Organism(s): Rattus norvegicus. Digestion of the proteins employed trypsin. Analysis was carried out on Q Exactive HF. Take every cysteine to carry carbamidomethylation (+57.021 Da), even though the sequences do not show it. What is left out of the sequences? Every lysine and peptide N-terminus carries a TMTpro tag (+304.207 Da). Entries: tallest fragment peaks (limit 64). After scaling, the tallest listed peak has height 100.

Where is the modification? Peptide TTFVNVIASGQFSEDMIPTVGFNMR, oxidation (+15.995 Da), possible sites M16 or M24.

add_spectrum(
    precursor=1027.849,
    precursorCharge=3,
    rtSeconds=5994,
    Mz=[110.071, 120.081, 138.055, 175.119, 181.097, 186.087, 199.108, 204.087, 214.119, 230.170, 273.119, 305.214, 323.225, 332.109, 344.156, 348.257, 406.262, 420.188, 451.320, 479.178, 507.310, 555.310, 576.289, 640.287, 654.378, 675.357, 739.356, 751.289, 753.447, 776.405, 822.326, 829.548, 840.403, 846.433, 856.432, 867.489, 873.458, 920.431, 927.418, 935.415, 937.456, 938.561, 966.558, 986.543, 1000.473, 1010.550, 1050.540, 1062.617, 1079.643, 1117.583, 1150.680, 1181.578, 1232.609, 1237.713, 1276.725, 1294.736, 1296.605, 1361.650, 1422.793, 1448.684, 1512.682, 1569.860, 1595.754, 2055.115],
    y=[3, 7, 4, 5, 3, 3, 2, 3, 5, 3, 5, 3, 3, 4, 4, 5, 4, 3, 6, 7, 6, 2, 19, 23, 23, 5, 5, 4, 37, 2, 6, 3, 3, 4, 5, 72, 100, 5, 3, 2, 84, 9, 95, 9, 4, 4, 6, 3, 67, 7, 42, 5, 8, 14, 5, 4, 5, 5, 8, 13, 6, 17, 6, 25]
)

M24 is the site: TTFVNVIASGQFSEDMIPTVGFNM[Oxidation]R. Compatible with y6 at 739.356, y8 at 937.456 and y9 at 1050.540: M24. Not compatible: M16.

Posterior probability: 99%
Peak annotations:
imm(F): 120.08
y1: 175.12
internal PT-H2O: 181.10
internal GQ: 186.09
internal PT: 199.11
internal VN: 214.12
internal SGQ: 273.12
tag ion: 305.21
internal SED: 332.11
internal ASGQ: 344.16
b1: 406.26
internal SGQF: 420.19
internal FSED: 479.18
b2: 507.31
y5-CH4SO: 576.29
y5: 640.29
b3: 654.38
y6-CH4SO: 675.36
y6: 739.36
b4: 753.45
y7-CH4SO: 776.41
y7: 840.40
b5: 867.49
y8-CH4SO: 873.46
y8-NH3: 920.43
y8: 937.46
a6: 938.56
b6: 966.56
y9-CH4SO: 986.54
y9: 1050.54
b7-NH3: 1062.62
b7: 1079.64
y10-CH4SO: 1117.58
b8: 1150.68
y10: 1181.58
y11-CH4SO: 1232.61
b9: 1237.71
b10-H2O: 1276.73
b10: 1294.74
y11: 1296.61
y12-CH4SO: 1361.65
b11: 1422.79
y13-CH4SO: 1448.68
y13: 1512.68
b12: 1569.86
y14-CH4SO: 1595.75